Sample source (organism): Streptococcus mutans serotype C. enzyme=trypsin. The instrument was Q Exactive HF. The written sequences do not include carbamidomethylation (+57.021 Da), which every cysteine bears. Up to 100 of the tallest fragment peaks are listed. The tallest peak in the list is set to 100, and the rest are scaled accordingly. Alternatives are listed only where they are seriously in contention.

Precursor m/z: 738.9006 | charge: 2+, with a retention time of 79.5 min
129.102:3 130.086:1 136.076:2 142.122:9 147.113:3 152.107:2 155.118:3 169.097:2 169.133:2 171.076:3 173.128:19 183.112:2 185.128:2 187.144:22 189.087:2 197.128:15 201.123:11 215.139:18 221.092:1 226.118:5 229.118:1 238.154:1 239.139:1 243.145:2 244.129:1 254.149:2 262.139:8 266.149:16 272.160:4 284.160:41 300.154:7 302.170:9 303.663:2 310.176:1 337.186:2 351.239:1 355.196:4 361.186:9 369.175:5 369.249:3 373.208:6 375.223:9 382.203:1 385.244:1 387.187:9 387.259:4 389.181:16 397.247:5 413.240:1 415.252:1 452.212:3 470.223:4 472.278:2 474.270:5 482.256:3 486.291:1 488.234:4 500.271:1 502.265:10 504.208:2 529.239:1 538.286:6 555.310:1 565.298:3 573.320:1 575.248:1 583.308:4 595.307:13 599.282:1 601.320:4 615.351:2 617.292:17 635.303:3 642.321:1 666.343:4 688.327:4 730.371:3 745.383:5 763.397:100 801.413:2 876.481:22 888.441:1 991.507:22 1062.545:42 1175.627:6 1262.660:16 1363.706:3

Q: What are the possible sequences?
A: {"ITSIADIPAGYIDK": 0.99}

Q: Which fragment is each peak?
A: 763.397 (y(7)), 1062.545 (y(10)), 284.160 (b(3)-H2O), 187.144 (a(2)), 991.507 (y(9)), 876.481 (y(8)), 173.128 (int SI-CO), 215.139 (b(2)), 617.292 (int PAGYID), 1262.660 (y(12)), 389.181 (int PAGY), 197.128 (b(2)-H2O), 595.307 (y(5)), 201.123 (int SI), 502.265 (int PAGYI), 375.223 (y(3)), 302.170 (b(3)), 387.187 (int SIAD), 262.139 (y(2)), 300.154 (int IAD), 373.208 (int TSIA), 1175.627 (y(11)), 538.286 (y(4)), 226.118 (int PAG), 745.383 (y(7)-H2O), 397.247 (b(4)-H2O), 601.320 (b(6)), 387.259 (a(4)), 272.160 (int SIA), 583.308 (b(6)-H2O), 666.343 (y(6)), 171.076 (int TS-H2O), 147.113 (y(1)), 1363.706 (y(13)), 129.102 (y(1)-H2O), 185.128 (int IA), 189.087 (int TS), 169.097 (int PA), 136.076 (immonium Y), 183.112 (int SI-H2O), 254.149 (int SIA-H2O), 130.086 (y(1)-NH3), 415.252 (b(4)), 382.203 (y(7)++), 244.129 (y(2)-H2O), 486.291 (b(5)), 573.320 (a(6)), 221.092 (int GY), 229.118 (int DI), 413.240 (int IADI)